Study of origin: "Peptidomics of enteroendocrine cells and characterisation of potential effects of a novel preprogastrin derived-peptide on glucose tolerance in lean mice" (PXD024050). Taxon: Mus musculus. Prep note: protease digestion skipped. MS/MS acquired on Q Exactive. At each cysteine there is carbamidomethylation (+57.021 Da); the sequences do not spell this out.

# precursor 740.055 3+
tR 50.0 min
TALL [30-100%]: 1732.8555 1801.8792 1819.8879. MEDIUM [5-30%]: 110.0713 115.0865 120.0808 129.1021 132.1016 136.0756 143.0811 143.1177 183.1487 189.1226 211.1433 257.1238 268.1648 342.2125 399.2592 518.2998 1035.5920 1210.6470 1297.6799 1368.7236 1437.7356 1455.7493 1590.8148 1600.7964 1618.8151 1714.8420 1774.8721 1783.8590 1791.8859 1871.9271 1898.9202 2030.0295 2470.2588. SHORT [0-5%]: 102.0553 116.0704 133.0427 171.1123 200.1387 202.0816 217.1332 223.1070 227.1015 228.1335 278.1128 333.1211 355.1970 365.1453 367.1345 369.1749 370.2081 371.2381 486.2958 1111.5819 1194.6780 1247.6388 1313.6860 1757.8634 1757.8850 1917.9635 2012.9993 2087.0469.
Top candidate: AANIDDKRQVVSASYNSPIGL (prob. 99%)
Modifications: none
Explained intensity: 77%
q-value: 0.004
Assigned peaks: b(17)-18 1801.8792, b(17) 1819.8879, b(16) 1732.8555, int PI-28 183.1487, y(2) 189.1226, immonium Y 136.0756, y(4) 399.2592, b(14) 1455.7493, b(15) 1618.8151, b(14)-18 1437.7356, y(1) 132.1016, b(3) 257.1238, int PI 211.1433, b(11) 1210.6470, b(15)-18 1600.7964, a(15) 1590.8148, int PIG 268.1648, b(18)-18 1898.9202, b(13) 1368.7236, b(16)-18 1714.8420, a(4) 342.2125, a(17) 1791.8859, b(12) 1297.6799, b(2) 143.0811, a(2) 115.0865, b(19) 2030.0295, b(10) 1111.5819, b(20) 2087.0469, y(2)-18 171.1123, b(4) 370.2081, int NI-28 200.1387, int SPIG 355.1970, int NI 228.1335, b(19)-17 2012.9993, int SYN 365.1453, y(5) 486.2958, int YN 278.1128, int NS 202.0816